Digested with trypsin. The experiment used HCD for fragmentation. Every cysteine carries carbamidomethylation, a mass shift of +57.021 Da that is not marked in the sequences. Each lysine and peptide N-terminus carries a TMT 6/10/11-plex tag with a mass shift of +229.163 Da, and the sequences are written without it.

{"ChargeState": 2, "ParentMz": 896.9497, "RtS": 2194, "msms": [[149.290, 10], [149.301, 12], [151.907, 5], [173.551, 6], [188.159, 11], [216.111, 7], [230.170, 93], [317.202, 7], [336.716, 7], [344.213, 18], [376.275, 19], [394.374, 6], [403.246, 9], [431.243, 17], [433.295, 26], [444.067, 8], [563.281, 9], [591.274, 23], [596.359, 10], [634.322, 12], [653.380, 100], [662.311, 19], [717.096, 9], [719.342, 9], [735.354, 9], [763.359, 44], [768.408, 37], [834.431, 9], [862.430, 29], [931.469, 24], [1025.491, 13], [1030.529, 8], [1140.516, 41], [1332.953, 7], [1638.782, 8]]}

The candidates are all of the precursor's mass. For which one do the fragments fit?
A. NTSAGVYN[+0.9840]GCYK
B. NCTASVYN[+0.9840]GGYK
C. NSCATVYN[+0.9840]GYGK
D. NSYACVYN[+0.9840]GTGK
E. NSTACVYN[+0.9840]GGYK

Candidate C, NSCATVYN[+0.9840]GYGK.

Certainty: 99%
Interpreted peaks:
mz,ion
376.275,y1
433.295,y2
596.359,y3
653.380,y4
768.408,y5
931.469,y6
1030.529,y7
344.213,b1
431.243,b2
591.274,b3
662.311,b4
763.359,b5
862.430,b6
1025.491,b7
1140.516,b8
403.246,a2
563.281,a3
834.431,a6
230.170,cleaved tag